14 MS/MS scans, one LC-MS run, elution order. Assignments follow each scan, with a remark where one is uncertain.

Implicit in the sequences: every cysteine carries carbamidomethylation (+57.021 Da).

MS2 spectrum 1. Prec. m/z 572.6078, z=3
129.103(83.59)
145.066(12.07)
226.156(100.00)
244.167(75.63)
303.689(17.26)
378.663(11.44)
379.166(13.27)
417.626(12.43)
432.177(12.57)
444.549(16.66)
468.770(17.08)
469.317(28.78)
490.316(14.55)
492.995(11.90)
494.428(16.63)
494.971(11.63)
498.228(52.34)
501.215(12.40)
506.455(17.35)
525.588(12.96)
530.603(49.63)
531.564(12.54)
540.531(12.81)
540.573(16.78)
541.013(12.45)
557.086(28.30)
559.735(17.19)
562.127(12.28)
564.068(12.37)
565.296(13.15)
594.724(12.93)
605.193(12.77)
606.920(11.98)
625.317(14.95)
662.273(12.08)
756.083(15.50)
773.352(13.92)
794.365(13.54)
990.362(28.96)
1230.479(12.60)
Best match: KEERDDETDEPKPK (0.90)
Organism: Homo sapiens
Assigned peaks:
y1-H2O	129.103
y2-H2O	226.156
y2	244.167
b6-NH3(2+)	378.663
y4	469.317
b9(2+)	559.735
b6	773.352
y13(2+)	794.365
b10-NH3	1230.479

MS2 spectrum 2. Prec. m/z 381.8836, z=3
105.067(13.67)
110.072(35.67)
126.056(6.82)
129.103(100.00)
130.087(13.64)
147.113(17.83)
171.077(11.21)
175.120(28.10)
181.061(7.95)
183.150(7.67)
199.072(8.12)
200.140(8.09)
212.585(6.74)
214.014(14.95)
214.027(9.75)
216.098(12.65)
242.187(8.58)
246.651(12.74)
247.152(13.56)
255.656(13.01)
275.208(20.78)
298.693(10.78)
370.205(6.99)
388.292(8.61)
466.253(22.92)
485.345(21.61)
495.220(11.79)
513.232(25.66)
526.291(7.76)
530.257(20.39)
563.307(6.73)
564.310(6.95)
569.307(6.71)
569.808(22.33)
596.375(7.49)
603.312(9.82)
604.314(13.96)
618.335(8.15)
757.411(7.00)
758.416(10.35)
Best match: ESAKDQPLKK (0.90)
Organism: Homo sapiens
Assigned peaks:
y1-H2O	129.103
y1-NH3	130.087
y1	147.113
b2-H2O	199.072
y2	275.208
y5-NH3(2+)	298.693
y3	388.292
y4	485.345
b5-H2O	513.232
y5-NH3	596.375

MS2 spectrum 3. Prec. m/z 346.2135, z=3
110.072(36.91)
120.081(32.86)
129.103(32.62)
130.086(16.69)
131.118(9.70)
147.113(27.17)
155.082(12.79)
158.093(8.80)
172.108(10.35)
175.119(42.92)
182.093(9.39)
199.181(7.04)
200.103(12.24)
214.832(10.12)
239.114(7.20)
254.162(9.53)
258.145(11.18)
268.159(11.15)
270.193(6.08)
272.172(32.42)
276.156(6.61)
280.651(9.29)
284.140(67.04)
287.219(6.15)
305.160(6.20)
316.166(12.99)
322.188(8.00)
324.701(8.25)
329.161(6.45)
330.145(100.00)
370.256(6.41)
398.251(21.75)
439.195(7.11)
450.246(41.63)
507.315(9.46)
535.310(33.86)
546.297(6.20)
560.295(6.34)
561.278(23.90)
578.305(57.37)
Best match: RLQHLLEK (0.99)
Assigned peaks:
H immonium	110.072
y1-H2O	129.103
y1-NH3	130.086
y1	147.113
y2-H2O	258.145
b4(2+)	268.159
b2	270.193
y2	276.156
b5(2+)	324.701
a3	370.256
b3	398.251
a4	507.315
b4	535.310

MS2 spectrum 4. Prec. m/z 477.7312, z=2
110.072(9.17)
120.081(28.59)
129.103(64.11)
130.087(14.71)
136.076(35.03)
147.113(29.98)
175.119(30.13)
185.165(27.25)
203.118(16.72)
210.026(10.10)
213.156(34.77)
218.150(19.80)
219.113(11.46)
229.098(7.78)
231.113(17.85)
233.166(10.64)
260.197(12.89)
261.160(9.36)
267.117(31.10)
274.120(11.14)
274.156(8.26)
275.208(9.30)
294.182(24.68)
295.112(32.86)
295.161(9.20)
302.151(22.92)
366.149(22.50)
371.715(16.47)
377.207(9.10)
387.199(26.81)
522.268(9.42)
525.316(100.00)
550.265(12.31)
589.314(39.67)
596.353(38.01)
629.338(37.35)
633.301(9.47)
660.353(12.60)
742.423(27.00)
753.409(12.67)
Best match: M[Oxidation]FAPAVM[Oxidation]R (0.99)
Organism: Homo sapiens
Assigned peaks:
F immonium	120.081
y1	175.119
b2-CH4SO	231.113
a2	267.117
b2	295.112
y5(2+)	295.161
b3-CH4SO	302.151
b3	366.149
y5-CH4SO	525.316
y5	589.314
y6-CH4SO	596.353
y6	660.353

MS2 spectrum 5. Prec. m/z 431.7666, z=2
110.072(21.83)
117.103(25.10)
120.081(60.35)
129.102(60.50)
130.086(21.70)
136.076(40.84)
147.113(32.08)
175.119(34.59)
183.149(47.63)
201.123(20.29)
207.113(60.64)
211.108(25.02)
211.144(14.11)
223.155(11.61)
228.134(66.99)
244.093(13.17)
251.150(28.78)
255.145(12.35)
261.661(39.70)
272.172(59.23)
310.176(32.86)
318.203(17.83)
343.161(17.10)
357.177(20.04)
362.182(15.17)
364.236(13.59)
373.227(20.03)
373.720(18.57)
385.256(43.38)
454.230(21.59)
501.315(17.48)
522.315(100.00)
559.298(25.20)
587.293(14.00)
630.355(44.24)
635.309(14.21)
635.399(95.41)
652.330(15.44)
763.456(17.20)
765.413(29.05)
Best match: GVALHLPR (0.99)
Assigned peaks:
H immonium	110.072
a2	129.102
y1	175.119
int(LP-CO)	183.149
int(LP)	211.144
int(LH-CO)	223.155
b3	228.134
int(LH)	251.150
y2-NH3	255.145
y4(2+)	261.661
y2	272.172
y5(2+)	318.203
int(LHL)	364.236
y3	385.256
y4	522.315
y5	635.399

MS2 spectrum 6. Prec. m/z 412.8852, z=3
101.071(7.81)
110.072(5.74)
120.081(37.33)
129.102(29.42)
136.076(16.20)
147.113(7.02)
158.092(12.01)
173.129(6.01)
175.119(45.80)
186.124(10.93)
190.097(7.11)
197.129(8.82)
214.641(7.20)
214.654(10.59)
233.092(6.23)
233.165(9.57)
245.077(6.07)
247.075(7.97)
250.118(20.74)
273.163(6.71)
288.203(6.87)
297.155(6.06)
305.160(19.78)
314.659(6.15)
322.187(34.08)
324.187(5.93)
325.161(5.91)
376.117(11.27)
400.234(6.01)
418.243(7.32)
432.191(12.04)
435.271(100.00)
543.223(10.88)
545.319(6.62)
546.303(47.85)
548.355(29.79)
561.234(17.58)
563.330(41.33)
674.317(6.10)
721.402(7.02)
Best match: DEKMGLQLFR (0.99)
Organism: Danio rerio
Assigned peaks:
Q immonium	101.071
F immonium	120.081
y1-NH3	158.092
y1	175.119
b2	245.077
y2-NH3	305.160
y2	322.187
y3-NH3	418.243
y3	435.271
b5-H2O	543.223
y4-H2O	545.319
y4-NH3	546.303
b5	561.234
y4	563.330
b6	674.317

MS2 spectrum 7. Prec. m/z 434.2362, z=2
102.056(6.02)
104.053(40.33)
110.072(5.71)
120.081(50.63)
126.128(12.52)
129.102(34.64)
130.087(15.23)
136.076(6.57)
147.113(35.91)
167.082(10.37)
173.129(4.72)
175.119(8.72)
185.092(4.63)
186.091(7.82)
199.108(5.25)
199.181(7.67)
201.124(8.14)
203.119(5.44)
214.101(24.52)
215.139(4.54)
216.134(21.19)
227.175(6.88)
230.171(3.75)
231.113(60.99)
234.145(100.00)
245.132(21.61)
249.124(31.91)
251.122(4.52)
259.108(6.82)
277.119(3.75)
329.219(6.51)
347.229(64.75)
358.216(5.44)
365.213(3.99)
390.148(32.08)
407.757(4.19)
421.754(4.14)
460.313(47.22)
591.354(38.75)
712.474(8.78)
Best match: EFMLLSK (0.99)
Organism: Homo sapiens
Assigned peaks:
a1	102.056
M immonium	104.053
F immonium	120.081
y1-H2O	129.102
y1-NH3	130.087
y1	147.113
int(LS-CO)	173.129
int(LL-CO)	199.181
int(LS)	201.124
y2-H2O	216.134
int(LL)	227.175
y2	234.145
int(ML)	245.132
a2	249.124
b2-H2O	259.108
b2	277.119
y3-H2O	329.219
y3	347.229
int(MLL)	358.216
b3-H2O	390.148
y4	460.313
y5	591.354

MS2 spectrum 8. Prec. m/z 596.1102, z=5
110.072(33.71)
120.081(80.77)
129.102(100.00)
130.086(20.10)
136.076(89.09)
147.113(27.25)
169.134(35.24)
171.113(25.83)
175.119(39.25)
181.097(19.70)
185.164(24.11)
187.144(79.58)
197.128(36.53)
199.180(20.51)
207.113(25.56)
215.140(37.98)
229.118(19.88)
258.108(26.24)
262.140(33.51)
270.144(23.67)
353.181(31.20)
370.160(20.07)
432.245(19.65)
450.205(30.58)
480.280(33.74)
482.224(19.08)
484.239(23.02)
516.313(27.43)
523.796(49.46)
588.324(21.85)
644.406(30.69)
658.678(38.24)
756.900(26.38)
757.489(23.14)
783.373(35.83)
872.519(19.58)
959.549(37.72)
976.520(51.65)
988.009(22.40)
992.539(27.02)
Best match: ELQELVQYPVEHPDKFLKFGM[Oxidation]TPSK (0.60)
Assigned peaks:
H immonium	110.072
F immonium	120.081
y1-H2O	129.102
y1-NH3	130.086
Y immonium	136.076
y1	147.113
a2	215.140
b3-H2O	353.181
y4	432.245
b4-H2O	482.224
y17(3+)	658.678
y7	783.373

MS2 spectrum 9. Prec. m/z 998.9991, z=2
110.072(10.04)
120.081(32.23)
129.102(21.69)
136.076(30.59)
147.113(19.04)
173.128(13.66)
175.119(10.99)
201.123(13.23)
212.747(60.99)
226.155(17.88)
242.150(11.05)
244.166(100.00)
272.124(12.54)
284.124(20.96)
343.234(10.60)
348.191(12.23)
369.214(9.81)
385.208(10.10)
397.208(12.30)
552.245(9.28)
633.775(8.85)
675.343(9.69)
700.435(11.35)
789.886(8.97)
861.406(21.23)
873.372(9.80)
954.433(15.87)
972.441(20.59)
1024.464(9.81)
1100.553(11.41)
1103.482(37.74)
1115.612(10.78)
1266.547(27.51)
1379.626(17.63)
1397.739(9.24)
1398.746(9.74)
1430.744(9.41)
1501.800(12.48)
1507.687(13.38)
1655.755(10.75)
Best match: SLFAHDDSVMYLQFVPK (0.99)
Organism: Homo sapiens
Assigned peaks:
H immonium	110.072
F immonium	120.081
y1-H2O	129.102
Y immonium	136.076
y1	147.113
a2	173.128
b2	201.123
y2-H2O	226.155
int(LQ)	242.150
y2	244.166
y3	343.234
b3	348.191
b10(2+)	552.245
b11(2+)	633.775
y13(2+)	789.886
b8	873.372
b9-H2O	954.433
b9	972.441
b10	1103.482
b11	1266.547
b12	1379.626
b13	1507.687

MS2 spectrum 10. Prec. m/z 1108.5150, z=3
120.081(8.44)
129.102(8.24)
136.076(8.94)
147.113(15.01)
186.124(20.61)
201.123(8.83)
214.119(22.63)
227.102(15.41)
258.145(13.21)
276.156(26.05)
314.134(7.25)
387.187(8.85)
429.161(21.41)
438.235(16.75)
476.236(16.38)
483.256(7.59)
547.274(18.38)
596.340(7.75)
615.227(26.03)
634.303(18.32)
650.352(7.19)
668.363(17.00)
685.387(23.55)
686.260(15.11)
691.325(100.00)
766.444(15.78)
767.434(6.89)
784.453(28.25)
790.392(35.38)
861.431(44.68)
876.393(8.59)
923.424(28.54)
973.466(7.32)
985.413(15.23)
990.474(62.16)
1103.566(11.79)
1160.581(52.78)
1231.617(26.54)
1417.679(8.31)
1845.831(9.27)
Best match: NVLSSLAVYAEDSEPESDGEAGIEAVGSAAEEK (0.99)
Organism: Homo sapiens
Assigned peaks:
y1-H2O	129.102
Y immonium	136.076
y1	147.113
a2	186.124
int(LS)	201.123
b2	214.119
int(EP)	227.102
y2-H2O	258.145
y2	276.156
int(SEP)	314.134
y3-H2O	387.187
int(DSEP)	429.161
y4	476.236
b5-H2O	483.256
y5	547.274
b6-H2O	596.340
int(PESDGE)	615.227
y6	634.303
b7-NH3	668.363
b7	685.387
y7	691.325
b8-H2O	766.444
b8-NH3	767.434
b8	784.453
y8	790.392
y9	861.431
y19(2+)	923.424
y10	990.474
y11	1103.566
y12	1160.581
y13	1231.617
y15	1417.679
y19	1845.831

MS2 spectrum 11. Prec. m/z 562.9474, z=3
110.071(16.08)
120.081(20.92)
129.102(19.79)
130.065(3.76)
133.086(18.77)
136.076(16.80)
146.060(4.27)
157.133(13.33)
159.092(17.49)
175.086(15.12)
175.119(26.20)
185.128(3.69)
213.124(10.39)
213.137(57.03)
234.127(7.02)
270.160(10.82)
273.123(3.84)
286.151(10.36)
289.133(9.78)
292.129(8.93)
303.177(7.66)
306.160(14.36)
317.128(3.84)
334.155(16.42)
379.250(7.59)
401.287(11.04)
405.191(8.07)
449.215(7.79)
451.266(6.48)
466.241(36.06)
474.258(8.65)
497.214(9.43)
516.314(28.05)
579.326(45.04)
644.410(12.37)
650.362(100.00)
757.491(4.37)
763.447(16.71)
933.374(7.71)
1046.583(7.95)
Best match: WFSTTDWIAIYQR (0.99)
Organism: Danio rerio
Assigned peaks:
F immonium	120.081
Y immonium	136.076
int(IA-CO)	157.133
W immonium	159.092
y1	175.119
int(IA)	185.128
y2-NH3	286.151
int(YQ)	292.129
y2	303.177
a2	306.160
b2	334.155
y3-NH3	449.215
y3	466.241
y4	579.326
y5	650.362
y6	763.447

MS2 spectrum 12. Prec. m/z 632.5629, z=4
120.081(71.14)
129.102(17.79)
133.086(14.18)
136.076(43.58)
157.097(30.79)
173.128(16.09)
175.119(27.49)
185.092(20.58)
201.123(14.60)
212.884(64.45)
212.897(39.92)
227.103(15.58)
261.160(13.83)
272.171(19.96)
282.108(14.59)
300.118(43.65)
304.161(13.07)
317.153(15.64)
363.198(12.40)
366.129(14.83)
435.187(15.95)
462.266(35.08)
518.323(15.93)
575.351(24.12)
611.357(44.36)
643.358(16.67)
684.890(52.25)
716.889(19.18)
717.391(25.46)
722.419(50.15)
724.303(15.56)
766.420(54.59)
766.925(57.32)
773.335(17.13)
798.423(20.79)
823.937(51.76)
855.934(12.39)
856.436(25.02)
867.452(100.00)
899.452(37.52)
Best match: EKNM[Oxidation]HSFNTDPEVFIFLVSTR (0.90)
Organism: Homo sapiens
Assigned peaks:
F immonium	120.081
y1	175.119
y3	363.198
y4	462.266
y5	575.351
y6	722.419
b13(2+)	773.335

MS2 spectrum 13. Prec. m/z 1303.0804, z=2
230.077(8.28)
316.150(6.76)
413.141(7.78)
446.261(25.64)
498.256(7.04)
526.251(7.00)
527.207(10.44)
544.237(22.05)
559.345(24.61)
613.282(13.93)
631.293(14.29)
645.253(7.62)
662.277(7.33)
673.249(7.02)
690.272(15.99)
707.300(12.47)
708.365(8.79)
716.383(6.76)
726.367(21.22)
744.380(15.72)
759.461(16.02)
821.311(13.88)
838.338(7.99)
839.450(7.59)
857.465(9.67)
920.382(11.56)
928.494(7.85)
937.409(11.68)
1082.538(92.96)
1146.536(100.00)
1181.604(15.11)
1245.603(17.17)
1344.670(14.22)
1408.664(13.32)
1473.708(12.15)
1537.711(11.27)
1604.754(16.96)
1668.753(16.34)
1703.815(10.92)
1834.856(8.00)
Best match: DNSNLYMVMEYVPGGEM[Oxidation]FSHLR (0.90)
Assigned peaks:
b2	230.077
b4-H2O	413.141
b5-NH3	527.207
b5	544.237
b6-NH3	690.272
b6	707.300
b7-NH3	821.311
b7	838.338
b8-NH3	920.382
b8	937.409
y10-CH4SO	1082.538
y10	1146.536
y11-CH4SO	1181.604
y11	1245.603
y12-CH4SO	1344.670
y12	1408.664
y13-CH4SO	1473.708
y13	1537.711
y14-CH4SO	1604.754
y14	1668.753
y15-CH4SO	1703.815
y16-CH4SO	1834.856

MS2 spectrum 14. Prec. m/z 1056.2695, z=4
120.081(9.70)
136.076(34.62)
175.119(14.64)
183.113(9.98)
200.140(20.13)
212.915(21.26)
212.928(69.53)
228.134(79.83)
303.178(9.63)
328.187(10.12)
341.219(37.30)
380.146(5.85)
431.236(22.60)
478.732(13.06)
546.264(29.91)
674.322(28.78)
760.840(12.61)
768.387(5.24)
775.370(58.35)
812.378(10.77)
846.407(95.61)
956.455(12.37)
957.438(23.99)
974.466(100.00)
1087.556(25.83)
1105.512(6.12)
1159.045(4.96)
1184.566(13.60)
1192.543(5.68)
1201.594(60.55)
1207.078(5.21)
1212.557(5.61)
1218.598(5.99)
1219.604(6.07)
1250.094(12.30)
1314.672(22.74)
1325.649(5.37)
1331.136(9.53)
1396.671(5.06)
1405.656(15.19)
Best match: LNLFTTDEEEEQAALTRPEELSYEVINIQATQDQQR (0.90)
Organism: Homo sapiens
Assigned peaks:
F immonium	120.081
Y immonium	136.076
y1	175.119
a2	200.140
b2	228.134
y2	303.178
b3	341.219
int(SYE)	380.146
y3	431.236
y8-H2O(2+)	478.732
y4	546.264
y5	674.322
y6	775.370
y7	846.407
y8-H2O	956.455
y8-NH3	957.438
y8	974.466
y9	1087.556
b20(2+)	1159.045
y10-NH3	1184.566
b10	1192.543
y10	1201.594
b21-NH3(2+)	1207.078
b22-H2O(2+)	1250.094
y11	1314.672

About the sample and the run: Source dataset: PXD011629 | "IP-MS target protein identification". Recorded for this sample: material: SDS-PAGE gel band of immunoprecipitate; treatment: immunoprecipitation with monoclonal antibody; extract: antibody pull-down, in-gel digest. Enzyme used for proteolysis: trypsin. Fragmented using HCD.